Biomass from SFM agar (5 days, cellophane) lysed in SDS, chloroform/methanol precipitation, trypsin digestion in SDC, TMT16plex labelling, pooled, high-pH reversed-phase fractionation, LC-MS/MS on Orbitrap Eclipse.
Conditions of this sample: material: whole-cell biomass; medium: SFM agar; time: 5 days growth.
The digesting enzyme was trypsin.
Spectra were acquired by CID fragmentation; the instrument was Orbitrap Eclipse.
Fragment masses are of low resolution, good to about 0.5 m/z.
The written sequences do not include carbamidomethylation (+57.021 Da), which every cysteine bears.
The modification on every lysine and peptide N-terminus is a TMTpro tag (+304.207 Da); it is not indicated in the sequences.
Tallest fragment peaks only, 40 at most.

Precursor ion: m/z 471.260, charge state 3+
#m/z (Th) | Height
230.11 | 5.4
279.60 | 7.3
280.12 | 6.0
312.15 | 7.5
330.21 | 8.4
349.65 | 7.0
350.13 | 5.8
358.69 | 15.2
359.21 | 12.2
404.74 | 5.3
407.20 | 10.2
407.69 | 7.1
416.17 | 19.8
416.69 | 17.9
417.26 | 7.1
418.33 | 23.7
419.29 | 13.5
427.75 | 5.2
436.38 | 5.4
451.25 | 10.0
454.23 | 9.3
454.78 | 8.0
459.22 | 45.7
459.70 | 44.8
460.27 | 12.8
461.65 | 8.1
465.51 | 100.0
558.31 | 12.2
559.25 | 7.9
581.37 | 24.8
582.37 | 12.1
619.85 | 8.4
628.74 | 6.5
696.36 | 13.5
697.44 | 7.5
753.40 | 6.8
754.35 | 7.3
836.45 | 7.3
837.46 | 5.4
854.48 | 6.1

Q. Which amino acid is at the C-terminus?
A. Arginine [R].

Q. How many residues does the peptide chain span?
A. Residue count: 9.

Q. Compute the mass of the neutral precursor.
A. Mass (neutral) 1410.758 Da, computed as (m/z − 1.00728) × 3.

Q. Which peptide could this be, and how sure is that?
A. LYDGTVFHR (prob. 0.99)

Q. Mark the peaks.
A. 312.15: y2; 459.22: y3; 230.11: y3 2+; 558.31: y4; 279.60: y4 2+; 330.21: y5 2+; 358.69: y6 2+; 416.17: y7 2+; 418.33: b1; 581.37: b2; 696.36: b3; 753.40: b4; 854.48: b5; 427.75: b5 2+; 349.65: y6-H2O 2+; 407.20: y7-H2O 2+; 836.45: b5-H2O; 465.51: precursor-H2O 3+; 582.37: b2 isotope; 697.44: b3 isotope